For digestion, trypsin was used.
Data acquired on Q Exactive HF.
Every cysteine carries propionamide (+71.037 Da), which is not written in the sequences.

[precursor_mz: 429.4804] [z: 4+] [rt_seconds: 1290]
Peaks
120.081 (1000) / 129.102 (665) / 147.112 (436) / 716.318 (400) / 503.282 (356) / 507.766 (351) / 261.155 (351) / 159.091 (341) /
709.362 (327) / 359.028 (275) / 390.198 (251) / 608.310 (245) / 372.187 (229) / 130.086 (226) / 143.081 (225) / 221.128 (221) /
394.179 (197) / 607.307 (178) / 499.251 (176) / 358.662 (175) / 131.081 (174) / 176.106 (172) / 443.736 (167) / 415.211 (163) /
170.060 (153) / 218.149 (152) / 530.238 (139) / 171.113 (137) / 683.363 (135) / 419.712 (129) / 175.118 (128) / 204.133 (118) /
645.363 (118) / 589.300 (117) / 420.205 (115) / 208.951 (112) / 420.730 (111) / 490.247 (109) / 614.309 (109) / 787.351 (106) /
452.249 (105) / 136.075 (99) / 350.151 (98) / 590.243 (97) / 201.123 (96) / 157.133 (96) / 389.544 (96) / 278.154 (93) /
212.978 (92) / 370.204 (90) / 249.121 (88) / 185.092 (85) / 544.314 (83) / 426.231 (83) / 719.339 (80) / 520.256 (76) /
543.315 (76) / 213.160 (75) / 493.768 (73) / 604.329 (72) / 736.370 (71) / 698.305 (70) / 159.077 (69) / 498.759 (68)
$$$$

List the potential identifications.
  WKHHPSIQPTLEGGK 0.99

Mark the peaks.
147.11 y1 | 204.13 y2 | 261.16 y3 | 131.08 y3²⁺ | 390.20 y4 | 503.28 y5 | 604.33 y6 | 589.30 b4 | 443.74 b7²⁺ | 507.77 b8²⁺ | 129.10 y1-H2O | 130.09 y1-NH3 | 372.19 y4-H2O | 683.36 y7-H2O | 498.76 b8-H2O²⁺ | 499.25 b8-NH3²⁺ | 426.23 internal PSIQ | 159.09 imm(W)